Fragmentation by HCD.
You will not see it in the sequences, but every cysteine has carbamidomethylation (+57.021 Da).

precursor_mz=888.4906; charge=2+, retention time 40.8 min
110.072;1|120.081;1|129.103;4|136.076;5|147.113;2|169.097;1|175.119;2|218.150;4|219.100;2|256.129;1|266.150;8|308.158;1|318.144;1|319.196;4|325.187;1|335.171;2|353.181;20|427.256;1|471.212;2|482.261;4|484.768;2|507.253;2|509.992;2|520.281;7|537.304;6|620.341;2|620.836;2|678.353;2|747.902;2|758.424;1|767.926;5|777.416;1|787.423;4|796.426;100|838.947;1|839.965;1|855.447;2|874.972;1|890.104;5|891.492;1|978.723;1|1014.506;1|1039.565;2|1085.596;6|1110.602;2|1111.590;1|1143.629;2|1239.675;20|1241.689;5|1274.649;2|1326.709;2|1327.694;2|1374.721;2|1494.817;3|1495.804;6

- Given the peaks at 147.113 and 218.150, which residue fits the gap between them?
  Here the gap is 71.037, a match for alanine (A) with its residue mass of 71.037.

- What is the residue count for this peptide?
  19 residues.

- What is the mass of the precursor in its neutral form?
  Mass (neutral) 1774.967 Da, computed as (m/z − 1.00728) × 2.

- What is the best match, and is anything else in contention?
  ALPPASPGPPPGLAAYTAK (almost certain)

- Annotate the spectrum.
  y1-H2O+ 129.103
Y immonium 136.076
y1+ 147.113
PA internal 169.097
y2+ 218.150
PAS internal 256.129
PPA internal 266.150
y3+ 319.196
PPAS internal 353.181
y4+ 482.261
PPASPG internal 507.253
b6+ 537.304
y13++ 620.341
y16++ 747.902
y8-NH3+ 777.416
y17-H2O++ 787.423
y17++ 796.426
y9+ 891.492
b12+ 1039.565
y11+ 1085.596
y13+ 1239.675
y14+ 1326.709

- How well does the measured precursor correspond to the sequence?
  The error is +2.7 ppm, given a calculated m/z of 888.4882.

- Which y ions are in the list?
  y1, y2, y3, y4, y9, y11, y13, y14, y16 and y17.

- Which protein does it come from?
  Poly(rC)-binding protein 4 (PCBP4, P57723), residues 367 to 385.

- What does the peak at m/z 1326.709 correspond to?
  That's y14+ at m/z 1326.709, in other words the last 14 residues (SPGPPPGLAAYTAK), charge 1+.